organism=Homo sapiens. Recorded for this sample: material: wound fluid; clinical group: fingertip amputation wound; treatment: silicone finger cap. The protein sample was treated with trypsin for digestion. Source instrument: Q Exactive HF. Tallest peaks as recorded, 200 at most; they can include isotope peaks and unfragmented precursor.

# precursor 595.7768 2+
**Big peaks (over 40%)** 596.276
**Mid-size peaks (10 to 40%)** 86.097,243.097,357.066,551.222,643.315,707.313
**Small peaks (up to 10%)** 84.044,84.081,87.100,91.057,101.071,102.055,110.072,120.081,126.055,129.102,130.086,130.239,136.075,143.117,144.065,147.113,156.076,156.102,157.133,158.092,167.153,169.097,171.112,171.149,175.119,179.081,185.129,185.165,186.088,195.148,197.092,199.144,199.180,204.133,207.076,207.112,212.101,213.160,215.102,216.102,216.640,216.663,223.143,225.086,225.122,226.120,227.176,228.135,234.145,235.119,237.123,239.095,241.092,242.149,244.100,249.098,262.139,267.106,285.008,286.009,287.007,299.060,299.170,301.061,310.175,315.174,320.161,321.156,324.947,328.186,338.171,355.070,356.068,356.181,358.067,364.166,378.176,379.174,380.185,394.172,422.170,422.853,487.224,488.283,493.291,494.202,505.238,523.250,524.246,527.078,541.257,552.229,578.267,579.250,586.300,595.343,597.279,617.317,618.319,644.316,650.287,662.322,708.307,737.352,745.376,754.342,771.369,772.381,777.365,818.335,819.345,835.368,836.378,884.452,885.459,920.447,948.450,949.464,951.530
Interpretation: (+42.01)-EALQGVGDM(+15.99)GR
Confidence: 0.65
Runners-up: something unlisted (prob. 0.35)
Observed mass: 1189.539 Da
Fragment ions: 175.119 = y1 | 379.174 = y3 | 494.202 = y4 | 551.222 = y5 | 650.287 = y6 | 707.313 = y7 | 835.368 = y8 | 948.450 = y9 | 243.097 = b2 | 356.181 = b3 | 541.257 = b5 | 158.092 = y1-NH3 | 315.174 = y3-CH4SO | 487.224 = y5-CH4SO | 267.106 = y5-H2O^2 | 643.315 = y7-CH4SO | 771.369 = y8-CH4SO | 818.335 = y8-NH3 | 884.452 = y9-CH4SO | 225.086 = b2-H2O | 338.171 = b3-H2O | 523.250 = b5-H2O | 144.065 = a1 | 215.102 = a2 | 328.186 = a3 | 299.170 = internal LQG | 84.044 = imm E-H2O | 86.097 = imm L/I | 101.071 = imm Q | 102.055 = imm E | 87.100 = imm L/I+i | 244.100 = b2+i | 552.229 = y5+i | 644.316 = y7-CH4SO+i | 819.345 = y8-NH3+i | 836.378 = y8+i | 885.459 = y9-CH4SO+i